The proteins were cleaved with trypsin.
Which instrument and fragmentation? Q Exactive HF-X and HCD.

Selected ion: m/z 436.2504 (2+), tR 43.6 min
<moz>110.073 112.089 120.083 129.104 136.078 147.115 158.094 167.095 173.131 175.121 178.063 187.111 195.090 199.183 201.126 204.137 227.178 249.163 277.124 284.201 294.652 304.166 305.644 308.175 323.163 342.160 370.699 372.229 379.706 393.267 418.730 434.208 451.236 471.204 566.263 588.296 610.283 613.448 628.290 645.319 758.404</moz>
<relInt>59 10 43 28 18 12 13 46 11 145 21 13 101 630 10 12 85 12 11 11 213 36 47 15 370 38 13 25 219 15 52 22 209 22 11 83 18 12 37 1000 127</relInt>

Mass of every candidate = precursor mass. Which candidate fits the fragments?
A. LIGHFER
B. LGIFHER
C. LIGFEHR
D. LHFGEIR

A, namely LIGHFER. Matched fragment ions of the b and y series: 11 for A, 7 for B, 9 for C and 3 for D.

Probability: 99%
Marked peaks:
110.073  imm H
112.089  imm R-NH3
120.083  imm F
158.094  y1-NH3
167.095  int GH-CO
175.121  y1
195.090  int GH
199.183  a2
227.178  b2
277.124  int FE
284.201  b3
294.652  y4 2+
304.166  y2
308.175  int IGH
323.163  y5 2+
342.160  int GHF
370.699  y6-H2O 2+
379.706  y6 2+
434.208  y3-NH3
451.236  y3
471.204  int GHFE
588.296  y4
628.290  y5-NH3
645.319  y5
758.404  y6